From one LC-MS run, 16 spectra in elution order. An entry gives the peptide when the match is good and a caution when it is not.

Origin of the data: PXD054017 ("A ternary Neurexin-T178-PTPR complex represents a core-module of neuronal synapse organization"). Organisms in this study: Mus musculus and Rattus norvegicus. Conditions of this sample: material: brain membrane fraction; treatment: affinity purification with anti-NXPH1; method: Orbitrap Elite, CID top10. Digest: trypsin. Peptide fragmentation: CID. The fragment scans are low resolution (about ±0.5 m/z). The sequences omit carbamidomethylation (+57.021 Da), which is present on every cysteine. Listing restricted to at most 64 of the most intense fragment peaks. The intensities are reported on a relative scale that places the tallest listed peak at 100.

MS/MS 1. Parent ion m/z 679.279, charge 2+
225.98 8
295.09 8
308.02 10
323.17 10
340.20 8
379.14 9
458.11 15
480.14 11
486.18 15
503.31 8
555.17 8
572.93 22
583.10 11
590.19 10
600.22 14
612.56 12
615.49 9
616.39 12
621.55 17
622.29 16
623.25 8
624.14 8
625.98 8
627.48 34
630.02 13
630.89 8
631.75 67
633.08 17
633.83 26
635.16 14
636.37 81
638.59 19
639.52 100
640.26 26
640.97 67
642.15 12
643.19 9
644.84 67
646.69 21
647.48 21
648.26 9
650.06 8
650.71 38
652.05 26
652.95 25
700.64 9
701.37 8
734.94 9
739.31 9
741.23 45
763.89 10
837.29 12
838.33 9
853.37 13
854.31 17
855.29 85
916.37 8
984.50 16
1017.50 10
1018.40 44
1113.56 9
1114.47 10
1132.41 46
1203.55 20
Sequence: unassigned

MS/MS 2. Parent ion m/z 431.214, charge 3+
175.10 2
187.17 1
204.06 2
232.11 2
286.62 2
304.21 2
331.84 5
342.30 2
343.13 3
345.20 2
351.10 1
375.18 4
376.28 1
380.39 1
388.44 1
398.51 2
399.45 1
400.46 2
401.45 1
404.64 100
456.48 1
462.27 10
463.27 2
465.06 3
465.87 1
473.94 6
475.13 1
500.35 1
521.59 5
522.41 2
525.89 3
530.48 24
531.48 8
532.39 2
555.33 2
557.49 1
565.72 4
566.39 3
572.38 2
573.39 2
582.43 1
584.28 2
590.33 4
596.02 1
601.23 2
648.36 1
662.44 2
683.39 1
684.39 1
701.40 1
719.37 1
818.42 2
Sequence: CAIKVEQSAER via the M+1 peak (confidence 70%); alternatively CAIKVEQ[Deamidated]SAER (confidence 15%)
What each peak is (best match):
mz,ion
204.06,a2
342.30,b6-H2O++
345.20,b3
375.18,y3
376.28,y3 M+1
462.27,y4
463.27,y4 M+1
473.94,y8++
530.48,y9++
565.72,y10++
590.33,y5

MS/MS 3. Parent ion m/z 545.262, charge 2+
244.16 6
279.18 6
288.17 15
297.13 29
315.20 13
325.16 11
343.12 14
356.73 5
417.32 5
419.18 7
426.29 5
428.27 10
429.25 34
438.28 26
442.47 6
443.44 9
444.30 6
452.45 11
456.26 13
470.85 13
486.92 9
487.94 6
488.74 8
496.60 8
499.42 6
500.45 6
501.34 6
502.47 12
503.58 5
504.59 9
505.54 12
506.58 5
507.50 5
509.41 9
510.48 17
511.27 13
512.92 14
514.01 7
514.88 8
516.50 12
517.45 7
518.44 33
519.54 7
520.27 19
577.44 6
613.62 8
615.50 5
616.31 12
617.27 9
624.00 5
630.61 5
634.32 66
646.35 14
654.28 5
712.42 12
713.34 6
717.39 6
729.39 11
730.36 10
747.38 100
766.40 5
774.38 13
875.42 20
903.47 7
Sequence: AN[Deamidated]GVLNTEDR (confidence 95%)
Calculated monoisotopic mass: 1088.5098 Da
What each peak is:
mz,ion
244.16,b3
315.20,a4
325.16,b4-H2O
343.12,b4
419.18,y3
428.27,a5
438.28,b5-H2O
452.45,y8++
456.26,b5
520.27,y4
616.31,y5-H2O
634.32,y5
654.28,b7-NH3
729.39,y6-H2O
747.38,y6
903.47,y8

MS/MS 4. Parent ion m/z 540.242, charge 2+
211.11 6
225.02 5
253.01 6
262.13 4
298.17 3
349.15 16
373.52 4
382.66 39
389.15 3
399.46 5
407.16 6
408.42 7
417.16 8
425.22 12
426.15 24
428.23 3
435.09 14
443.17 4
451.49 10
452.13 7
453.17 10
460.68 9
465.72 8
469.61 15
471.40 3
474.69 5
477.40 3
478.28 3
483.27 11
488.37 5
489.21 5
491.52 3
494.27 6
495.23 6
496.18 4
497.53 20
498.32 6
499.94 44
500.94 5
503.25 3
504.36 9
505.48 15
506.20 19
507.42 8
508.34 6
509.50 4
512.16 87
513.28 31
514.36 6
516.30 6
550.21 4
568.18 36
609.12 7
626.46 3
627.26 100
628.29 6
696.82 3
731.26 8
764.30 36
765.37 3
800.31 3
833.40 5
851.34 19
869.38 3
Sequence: [Formyl]-LSSHDYSSR (confidence 90%)
Calculated monoisotopic mass: 1078.4680 Da
What each peak is:
mz,ion
211.11,b2-H2O
262.13,y2
298.17,b3-H2O
349.15,y3
382.66,y6++
417.16,y7-H2O++
425.22,a4
426.15,y7++
435.09,b4-H2O
453.17,b4
460.68,y8-H2O++
469.61,y8++
494.27,y4-H2O
512.16,y4
513.28,y4 M+1
550.21,b5-H2O
568.18,b5
627.26,y5
628.29,y5 M+1
731.26,b6
764.30,y6
765.37,y6 M+1
800.31,b7-H2O
833.40,y7-H2O
851.34,y7

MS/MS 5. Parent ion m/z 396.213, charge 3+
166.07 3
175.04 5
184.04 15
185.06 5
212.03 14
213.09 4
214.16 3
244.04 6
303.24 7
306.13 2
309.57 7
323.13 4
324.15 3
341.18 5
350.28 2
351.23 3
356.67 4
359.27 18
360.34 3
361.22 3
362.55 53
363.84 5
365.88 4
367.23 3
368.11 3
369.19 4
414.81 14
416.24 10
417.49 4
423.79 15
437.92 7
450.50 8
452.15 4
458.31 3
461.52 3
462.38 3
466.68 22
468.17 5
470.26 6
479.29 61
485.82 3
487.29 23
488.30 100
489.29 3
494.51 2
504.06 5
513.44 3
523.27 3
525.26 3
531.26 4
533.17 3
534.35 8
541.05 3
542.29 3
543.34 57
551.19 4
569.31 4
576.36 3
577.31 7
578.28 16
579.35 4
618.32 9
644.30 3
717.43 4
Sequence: none found

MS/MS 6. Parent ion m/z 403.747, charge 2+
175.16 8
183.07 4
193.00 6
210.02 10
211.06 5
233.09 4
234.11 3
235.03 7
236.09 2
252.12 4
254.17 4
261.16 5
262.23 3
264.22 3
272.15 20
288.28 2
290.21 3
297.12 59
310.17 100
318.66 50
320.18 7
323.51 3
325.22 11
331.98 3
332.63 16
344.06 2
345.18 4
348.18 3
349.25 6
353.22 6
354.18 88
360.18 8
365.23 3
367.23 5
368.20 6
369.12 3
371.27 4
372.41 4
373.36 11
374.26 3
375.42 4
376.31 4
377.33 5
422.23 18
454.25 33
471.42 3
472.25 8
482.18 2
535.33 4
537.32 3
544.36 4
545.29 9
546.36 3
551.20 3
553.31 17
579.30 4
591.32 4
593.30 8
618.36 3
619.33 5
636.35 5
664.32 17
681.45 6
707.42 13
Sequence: LNPPPLR (confidence 55%)
What each peak is:
mz,ion
175.16,y1
210.02,b2-H2O
288.28,y2
297.12,a3
325.22,b3
422.23,b4
579.30,y5

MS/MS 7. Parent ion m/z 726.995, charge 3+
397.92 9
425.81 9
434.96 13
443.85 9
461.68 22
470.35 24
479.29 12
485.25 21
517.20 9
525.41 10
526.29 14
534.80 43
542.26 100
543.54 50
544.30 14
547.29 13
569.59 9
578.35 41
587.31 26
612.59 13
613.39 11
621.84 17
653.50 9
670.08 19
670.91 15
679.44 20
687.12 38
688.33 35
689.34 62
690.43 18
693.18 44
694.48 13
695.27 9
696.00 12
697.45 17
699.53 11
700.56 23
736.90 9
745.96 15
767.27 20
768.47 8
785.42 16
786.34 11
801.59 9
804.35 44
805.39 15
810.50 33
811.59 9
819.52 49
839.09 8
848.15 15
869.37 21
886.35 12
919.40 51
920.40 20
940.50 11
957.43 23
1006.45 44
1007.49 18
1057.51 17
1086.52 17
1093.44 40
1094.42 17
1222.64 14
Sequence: QREQQDTAESSDDFGS[Dehydrated]QLR (confidence 80%)
What each peak is:
mz,ion
443.85,b7++
479.29,b8++
485.25,y4
534.80,b9-H2O++
542.26,y5 or b4
543.54,b9++
547.29,y10++
578.35,b10-H2O++
587.31,b10++
621.84,b11-H2O++
679.44,b12-H2O++
689.34,y6
690.43,y6 M+1
736.90,b13-H2O++
745.96,b13++
767.27,b6-H2O
768.47,b6-H2O M+1
785.42,b6
804.35,y7
805.39,y7 M+1
810.50,b14-H2O++ or y15-H2O++
819.52,y15++ or b14++
848.15,b15++
869.37,b7-NH3
886.35,b7
919.40,y8
920.40,y8 M+1
957.43,b8
1006.45,y9
1007.49,y9 M+1
1086.52,b9
1093.44,y10
1094.42,y10 M+1
1222.64,y11

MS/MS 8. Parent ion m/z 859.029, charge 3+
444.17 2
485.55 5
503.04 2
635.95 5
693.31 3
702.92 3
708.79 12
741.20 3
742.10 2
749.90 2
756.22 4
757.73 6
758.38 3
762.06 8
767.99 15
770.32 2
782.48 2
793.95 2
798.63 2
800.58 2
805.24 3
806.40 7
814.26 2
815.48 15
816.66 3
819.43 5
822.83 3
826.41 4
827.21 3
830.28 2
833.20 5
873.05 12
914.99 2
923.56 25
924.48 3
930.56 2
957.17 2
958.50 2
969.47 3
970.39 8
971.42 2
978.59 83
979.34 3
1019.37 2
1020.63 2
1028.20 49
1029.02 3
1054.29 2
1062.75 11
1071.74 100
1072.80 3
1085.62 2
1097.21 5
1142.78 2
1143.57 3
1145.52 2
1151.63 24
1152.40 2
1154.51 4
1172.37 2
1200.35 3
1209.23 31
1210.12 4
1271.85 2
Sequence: SADCSVQT[Dehydrated]DDEDNADWEQPVRR (confidence 60%); alternatively SADCS[Dehydrated]VQTDDEDNADWEQPVRR (confidence 10%)
What each peak is (best match):
mz,ion
635.95,y10++
693.31,y11++
708.79,y18-H2O+++
767.99,y19+++
815.48,y13++
873.05,y14++
970.39,y7
971.42,y7 M+1
978.59,y16++
1028.20,y17++
1062.75,y18-H2O++
1071.74,y18++
1151.63,y19++
1209.23,y20++

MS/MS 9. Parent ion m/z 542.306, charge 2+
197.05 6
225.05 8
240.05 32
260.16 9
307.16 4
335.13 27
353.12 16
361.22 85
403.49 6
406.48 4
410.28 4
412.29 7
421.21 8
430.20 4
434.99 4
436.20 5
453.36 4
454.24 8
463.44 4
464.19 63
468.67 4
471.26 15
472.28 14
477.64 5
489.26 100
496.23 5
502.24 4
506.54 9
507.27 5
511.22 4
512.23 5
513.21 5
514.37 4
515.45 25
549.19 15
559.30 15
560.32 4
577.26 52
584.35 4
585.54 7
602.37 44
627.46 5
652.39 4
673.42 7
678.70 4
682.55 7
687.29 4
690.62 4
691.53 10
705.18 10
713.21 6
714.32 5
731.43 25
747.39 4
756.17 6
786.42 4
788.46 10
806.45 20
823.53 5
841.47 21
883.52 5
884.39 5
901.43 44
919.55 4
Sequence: unknown

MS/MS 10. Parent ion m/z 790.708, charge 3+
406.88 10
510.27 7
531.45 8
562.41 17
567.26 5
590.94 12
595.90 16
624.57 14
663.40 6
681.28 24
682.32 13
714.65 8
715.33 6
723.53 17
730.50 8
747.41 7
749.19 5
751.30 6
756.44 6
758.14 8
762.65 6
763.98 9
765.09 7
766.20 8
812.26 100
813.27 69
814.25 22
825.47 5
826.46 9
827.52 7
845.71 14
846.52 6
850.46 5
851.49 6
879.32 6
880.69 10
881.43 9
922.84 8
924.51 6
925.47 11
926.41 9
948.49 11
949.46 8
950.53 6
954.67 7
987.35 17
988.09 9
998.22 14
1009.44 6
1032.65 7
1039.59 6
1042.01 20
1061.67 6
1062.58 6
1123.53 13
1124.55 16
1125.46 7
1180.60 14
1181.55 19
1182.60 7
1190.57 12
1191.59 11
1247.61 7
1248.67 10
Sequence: PGKDPGEPAVLEGPTLPCCYGR (confidence 90%)
Calculated monoisotopic mass: 2369.1144 Da
What each peak is:
mz,ion
406.88,y6++
531.45,b11++
562.41,y9++
590.94,y10++
595.90,b12++
624.57,b13++
663.40,b7-H2O
681.28,b7
682.32,b7 M+1
715.33,y5
723.53,b15++
812.26,y6
845.71,y15++
925.47,y7
948.49,b10
949.46,b10 M+1
987.35,y18++
1009.44,y8-NH3
1061.67,b11
1123.53,y9
1180.60,y10
1190.57,b12
1247.61,b13

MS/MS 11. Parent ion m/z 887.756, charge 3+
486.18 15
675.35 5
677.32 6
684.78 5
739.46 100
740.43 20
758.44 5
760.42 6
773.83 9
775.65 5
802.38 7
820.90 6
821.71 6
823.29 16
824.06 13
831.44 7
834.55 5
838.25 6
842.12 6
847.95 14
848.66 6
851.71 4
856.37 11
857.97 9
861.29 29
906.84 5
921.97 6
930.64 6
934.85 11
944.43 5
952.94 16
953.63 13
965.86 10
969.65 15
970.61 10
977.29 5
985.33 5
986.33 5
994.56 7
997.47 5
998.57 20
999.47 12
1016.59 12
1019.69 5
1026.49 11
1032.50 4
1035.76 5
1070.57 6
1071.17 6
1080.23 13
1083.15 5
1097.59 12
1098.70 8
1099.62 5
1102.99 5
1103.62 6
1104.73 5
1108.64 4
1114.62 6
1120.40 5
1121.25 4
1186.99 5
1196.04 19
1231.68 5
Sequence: [Formyl]-AMSSVGIQTISDCSVQTEPEQLPR (confidence 35%)
What each peak is:
mz,ion
486.18,b5-H2O
739.46,y6
740.43,y6 M+1
773.83,b15-H2O++
802.38,b8
823.29,y14++
930.64,y16++
952.94,b18-H2O++
969.65,y8
970.61,y8 M+1
994.56,y17++
998.57,b10-H2O
999.47,b10-H2O M+1
1016.59,b10
1097.59,y9
1098.70,y9 M+1
1103.62,b11
1104.73,b11 M+1
1196.04,b22++

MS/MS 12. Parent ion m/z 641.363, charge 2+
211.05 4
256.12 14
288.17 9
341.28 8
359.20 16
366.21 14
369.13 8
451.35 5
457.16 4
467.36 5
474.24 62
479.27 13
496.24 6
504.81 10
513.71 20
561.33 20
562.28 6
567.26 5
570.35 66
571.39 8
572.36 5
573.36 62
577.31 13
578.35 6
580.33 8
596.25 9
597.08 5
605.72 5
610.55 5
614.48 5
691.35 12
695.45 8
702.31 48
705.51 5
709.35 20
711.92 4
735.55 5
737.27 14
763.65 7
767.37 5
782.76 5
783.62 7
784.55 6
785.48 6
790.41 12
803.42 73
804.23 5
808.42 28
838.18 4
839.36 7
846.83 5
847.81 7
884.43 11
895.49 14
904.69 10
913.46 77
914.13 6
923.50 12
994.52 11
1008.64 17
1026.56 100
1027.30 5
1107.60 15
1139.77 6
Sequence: AAILQT[Dehydrated]EVDALR (confidence 45%)
What each peak is:
mz,ion
256.12,b3
288.17,y2
359.20,y3
369.13,b4
474.24,y4
479.27,b5-H2O
504.81,y9-H2O++
513.71,y9++
561.33,y10-H2O++
570.35,y10++
573.36,y5
580.33,b6
691.35,b7-H2O
702.31,y6
709.35,b7
767.37,y7-H2O
785.48,y7
790.41,b8-H2O
808.42,b8
895.49,a9 or y8-H2O
913.46,y8
923.50,b9
994.52,b10
1026.56,y9
1107.60,b11
1139.77,y10

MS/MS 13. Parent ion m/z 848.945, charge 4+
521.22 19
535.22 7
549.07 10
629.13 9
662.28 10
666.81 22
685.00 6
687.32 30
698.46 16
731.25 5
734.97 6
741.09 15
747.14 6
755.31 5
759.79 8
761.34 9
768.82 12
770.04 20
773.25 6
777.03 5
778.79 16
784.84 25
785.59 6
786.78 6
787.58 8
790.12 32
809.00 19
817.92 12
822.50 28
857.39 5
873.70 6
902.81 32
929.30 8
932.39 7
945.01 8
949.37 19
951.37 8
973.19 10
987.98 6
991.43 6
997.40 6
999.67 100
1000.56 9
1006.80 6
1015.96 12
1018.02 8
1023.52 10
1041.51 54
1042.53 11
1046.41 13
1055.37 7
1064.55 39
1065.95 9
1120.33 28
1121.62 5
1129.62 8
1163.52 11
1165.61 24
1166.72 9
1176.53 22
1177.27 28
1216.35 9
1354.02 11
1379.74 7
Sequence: RLN[Deamidated]NLSPASHLASSSPPPGLPSGLPSGLPSGSPSR (confidence 40%); alternatively RLNN[Deamidated]LSPASHLASSSPPPGLPSGLPSGLPSGSPSR (confidence 40%)
What each peak is (best match):
mz,ion
521.22,y11++
666.81,b20+++
687.32,y7
698.46,y15++
768.82,b15++
857.39,y9
902.81,b28+++
999.67,b20++
1015.96,y22++
1023.52,y11-H2O
1041.51,y11
1042.53,y11 M+1
1120.33,b23++
1216.35,b25-H2O++
1354.02,b28++

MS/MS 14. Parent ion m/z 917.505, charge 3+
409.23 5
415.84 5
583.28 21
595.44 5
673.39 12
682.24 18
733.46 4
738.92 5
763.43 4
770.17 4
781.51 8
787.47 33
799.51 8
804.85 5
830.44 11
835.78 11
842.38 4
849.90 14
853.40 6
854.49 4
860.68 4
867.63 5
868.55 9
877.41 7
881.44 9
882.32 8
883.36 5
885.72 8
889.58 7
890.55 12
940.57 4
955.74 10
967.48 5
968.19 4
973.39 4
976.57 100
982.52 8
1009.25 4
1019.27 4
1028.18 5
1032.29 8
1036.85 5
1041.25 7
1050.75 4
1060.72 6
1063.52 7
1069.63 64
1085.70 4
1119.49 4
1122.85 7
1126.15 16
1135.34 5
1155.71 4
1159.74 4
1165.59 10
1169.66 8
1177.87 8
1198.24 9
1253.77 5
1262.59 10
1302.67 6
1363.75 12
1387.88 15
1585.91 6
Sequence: no confident match

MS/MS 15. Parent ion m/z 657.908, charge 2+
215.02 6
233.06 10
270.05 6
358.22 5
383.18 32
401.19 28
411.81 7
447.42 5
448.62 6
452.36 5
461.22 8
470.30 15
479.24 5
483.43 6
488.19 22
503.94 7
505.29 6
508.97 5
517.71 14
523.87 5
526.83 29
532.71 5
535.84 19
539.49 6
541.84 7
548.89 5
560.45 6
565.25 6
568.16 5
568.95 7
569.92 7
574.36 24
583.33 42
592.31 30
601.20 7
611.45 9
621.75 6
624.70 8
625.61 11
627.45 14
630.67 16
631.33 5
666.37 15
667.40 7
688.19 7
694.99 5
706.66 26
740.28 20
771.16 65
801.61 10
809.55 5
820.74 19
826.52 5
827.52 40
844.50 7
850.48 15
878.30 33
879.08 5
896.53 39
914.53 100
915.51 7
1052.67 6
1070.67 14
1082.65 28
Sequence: LRSLVLKGGQSR via the M+1 peak (confidence 80%)
What each peak is:
mz,ion
270.05,b2
447.42,y4
452.36,b4-H2O
470.30,b4
526.83,b10++
826.52,y8-H2O
827.52,y8-NH3
844.50,y8
850.48,b8-NH3
1052.67,b10

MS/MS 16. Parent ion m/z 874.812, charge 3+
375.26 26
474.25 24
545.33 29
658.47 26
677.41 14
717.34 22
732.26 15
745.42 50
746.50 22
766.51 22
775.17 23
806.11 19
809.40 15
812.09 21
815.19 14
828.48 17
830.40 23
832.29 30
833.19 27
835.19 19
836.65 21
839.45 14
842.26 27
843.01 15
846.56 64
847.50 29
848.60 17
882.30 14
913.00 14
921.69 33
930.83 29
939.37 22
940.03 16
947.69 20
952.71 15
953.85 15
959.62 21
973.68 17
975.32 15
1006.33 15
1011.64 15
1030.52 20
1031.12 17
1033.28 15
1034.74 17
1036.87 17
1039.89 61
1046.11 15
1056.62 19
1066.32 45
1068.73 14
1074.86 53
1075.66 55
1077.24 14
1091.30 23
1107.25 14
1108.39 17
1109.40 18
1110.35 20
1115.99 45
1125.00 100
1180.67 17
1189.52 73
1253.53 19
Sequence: not identified